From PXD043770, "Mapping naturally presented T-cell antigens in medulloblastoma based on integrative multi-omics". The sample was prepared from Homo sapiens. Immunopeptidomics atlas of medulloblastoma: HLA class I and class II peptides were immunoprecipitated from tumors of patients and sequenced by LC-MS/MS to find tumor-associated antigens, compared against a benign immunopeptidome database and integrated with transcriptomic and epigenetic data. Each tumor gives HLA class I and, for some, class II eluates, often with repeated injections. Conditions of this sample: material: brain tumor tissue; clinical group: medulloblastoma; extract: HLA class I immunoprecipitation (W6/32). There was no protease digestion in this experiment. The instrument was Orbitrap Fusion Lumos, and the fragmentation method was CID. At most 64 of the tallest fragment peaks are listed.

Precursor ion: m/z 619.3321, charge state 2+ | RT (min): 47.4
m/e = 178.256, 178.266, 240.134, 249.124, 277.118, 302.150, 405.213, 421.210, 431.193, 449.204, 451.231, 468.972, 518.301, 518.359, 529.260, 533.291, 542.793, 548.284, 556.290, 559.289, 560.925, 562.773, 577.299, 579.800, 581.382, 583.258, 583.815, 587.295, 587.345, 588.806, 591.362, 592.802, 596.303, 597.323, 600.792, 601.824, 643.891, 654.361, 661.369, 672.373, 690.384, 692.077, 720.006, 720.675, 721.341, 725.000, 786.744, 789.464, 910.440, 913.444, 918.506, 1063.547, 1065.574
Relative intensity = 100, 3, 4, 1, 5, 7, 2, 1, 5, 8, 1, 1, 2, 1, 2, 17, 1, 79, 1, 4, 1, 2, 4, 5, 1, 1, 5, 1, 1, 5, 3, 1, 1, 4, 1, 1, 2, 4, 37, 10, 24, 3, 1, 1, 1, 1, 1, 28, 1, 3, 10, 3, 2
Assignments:
y3	451.231
y4	548.284
y5	661.369
y6	789.464
y7	918.506
y8	1065.574
y8^2	533.291
y9^2	583.815
b4	449.204
b5	577.299
b6	690.384
b9	1063.547
b3-H2O	302.150
b4-H2O	431.193
b5-H2O	559.289
b6-H2O	672.373
a4	421.210
internal TF	249.124
internal FE	277.118
internal FEK	405.213
internal FEKI	518.301
Candidate: ATFEKIPFER
Match probability: 99%
Competing matches: none in contention
PTMs: none | Formula: C58H88N14O16 | Calculated mass: 1236.6503 Da | Precursor error: -0.5 ppm | Intensity explained: 61% | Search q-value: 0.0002 | Protein match: Fatty acyl-CoA reductase 2 (FAR2, Q96K12) | Position in protein: 324-333 | Order not shown by the fragments: F8-E9